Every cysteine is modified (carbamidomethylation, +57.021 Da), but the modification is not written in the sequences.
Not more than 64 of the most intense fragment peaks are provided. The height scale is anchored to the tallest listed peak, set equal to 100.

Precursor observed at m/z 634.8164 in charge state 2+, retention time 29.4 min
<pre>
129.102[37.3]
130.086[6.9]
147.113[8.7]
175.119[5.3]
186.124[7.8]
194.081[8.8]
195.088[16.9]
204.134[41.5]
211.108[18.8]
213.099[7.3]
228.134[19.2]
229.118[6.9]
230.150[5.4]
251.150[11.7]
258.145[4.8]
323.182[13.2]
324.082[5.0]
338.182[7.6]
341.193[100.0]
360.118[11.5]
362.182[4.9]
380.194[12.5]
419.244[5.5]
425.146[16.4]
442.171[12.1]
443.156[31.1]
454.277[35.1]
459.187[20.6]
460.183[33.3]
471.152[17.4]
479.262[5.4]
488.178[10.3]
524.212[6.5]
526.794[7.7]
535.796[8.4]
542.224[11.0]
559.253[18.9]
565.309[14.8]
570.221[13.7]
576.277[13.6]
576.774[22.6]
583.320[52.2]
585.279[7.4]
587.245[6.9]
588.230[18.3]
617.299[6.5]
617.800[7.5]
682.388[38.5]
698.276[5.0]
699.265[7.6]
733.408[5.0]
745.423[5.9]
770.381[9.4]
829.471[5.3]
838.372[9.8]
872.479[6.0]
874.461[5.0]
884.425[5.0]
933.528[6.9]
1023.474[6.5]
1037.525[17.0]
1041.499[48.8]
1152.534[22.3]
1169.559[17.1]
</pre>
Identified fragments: y1 +K 147.113, y2 +G 204.134, y3 +H 341.193, y4 +I 454.277, y5 +E 583.320, y6 +V 682.388, y9 +D(-18.01)DF 1041.499, y10 +Q 1169.559, y10²⁺ 585.279, b2 +VQ 228.134, b5 +D(-18.01)DF 587.245, y1-H2O 129.102, y1-NH3 130.086, y2-H2O 186.124, y3-H2O 323.182, y5-H2O 565.309, y10-NH3 1152.534, y10-H2O²⁺ 576.277, y10-NH3²⁺ 576.774, b2-NH3 211.108, b5-NH3 570.221, a5 559.253, internal-HG 195.088, internal-VE 229.118, internal-IH 251.150, internal-D(-18.01)DF 360.118, internal-EIH-H2O 362.182, internal-EIH 380.194, internal-D(-18.01)DFV 459.187, internal-VEIH 479.262, internal-QD(-18.01)DF 488.178
Leading candidate: VQD(-18.01)DFVEIHGK - 45%; alternatively VQDD(-18.01)FVEIHGK - 45%
Observed mass: 1267.618 Da

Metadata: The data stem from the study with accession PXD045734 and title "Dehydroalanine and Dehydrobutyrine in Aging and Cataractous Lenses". Source organism: Homo sapiens. The sample: material: lens fiber cells; extract: urea-insoluble fraction. Protease for the digest: trypsin. Peptides were fragmented with HCD and the spectra were recorded on Q Exactive.